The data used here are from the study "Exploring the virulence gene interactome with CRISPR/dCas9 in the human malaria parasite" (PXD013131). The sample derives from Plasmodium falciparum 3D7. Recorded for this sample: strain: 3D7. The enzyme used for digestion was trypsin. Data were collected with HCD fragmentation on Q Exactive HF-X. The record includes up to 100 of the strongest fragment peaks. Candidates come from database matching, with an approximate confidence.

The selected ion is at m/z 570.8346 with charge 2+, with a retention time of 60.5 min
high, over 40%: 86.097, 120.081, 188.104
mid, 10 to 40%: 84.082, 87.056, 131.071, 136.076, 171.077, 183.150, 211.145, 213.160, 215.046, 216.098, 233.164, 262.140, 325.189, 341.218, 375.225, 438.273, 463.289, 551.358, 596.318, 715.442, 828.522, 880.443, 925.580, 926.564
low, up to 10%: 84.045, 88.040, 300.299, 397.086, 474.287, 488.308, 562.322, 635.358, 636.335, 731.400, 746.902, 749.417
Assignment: NTPINLIIDK
Confidence: very high, 99%
Also possible: none
Molecular formula: C51H89N13O16; Calculated mass: 1139.6550 Da; Matched intensity: 64%; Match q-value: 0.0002; Protein's organism: Plasmodium falciparum; Observed mass: 1139.655 Da
Annotation: imm(K-NH3) = 84.082 | imm(L/I) = 86.097 | a1 = 87.056 | imm(D) = 88.040 | internal-PI-CO = 183.150 | a2 = 188.104 | internal-PI = 211.145 | b2 = 216.098 | y2 = 262.140 | internal-PIN = 325.189 | internal-INL = 341.218 | y3 = 375.225 | internal-PINL = 438.273 | y8(2+) = 463.289 | y4 = 488.308 | internal-PINLI = 551.358 | precursor-NH3(2+) = 562.322 | b6-H2O = 635.358 | b6-NH3 = 636.335 | y6 = 715.442 | b7-NH3 = 749.417 | y7 = 828.522 | y8 = 925.580